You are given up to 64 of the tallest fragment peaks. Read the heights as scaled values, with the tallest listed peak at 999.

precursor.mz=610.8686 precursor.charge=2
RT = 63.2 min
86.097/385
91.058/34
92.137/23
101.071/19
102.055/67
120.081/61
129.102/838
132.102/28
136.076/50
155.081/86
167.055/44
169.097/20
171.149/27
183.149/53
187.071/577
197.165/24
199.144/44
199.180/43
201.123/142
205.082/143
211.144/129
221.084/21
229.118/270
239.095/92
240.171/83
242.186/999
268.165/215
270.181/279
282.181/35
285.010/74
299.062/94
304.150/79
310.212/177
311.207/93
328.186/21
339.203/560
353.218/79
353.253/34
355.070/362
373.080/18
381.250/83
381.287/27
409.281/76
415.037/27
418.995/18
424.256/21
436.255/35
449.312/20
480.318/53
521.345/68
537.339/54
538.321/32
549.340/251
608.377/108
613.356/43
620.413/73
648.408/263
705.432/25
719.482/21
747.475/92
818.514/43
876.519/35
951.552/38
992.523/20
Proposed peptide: (+57.02)-VLPGIAPLVVEG
Probability: 70%
Runners-up: something else (30%)
Explained peaks:
ion	m/z
L/I immonium	86.097
E immonium	102.055
a1	129.102
internal PG	155.081
internal AP	169.097
internal VV-CO	171.149
internal LP-CO	183.149
y2-H2O	187.071
internal VV	199.144
internal VE-CO	201.123
y2	205.082
internal LP	211.144
internal VE	229.118
a2	242.186
internal LPG	268.165
b2	270.181
internal IAP	282.181
y3	304.150
internal PLV	310.212
internal VVE	328.186
internal PGIA	339.203
internal LPGI	381.250
internal PLVV	409.281
b4	424.256
internal PGIAP	436.255
b5	537.339
internal PLVVE	538.321
internal PGIAPL	549.340
b6	608.377
y6	613.356
b7	705.432
b8	818.514
y10	951.552

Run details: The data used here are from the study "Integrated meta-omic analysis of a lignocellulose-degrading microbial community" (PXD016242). Recorded for this sample: organism: SEM1b microbial consortium (Ruminiclostridium thermocellum, Coprothermobacter proteolyticus, Methanothermobacter thermautotrophicus and others); material: cells from culture; medium: spruce cellulose medium; time: 38 h. Digest: trypsin. The instrument was Q Exactive, and the fragmentation method was HCD.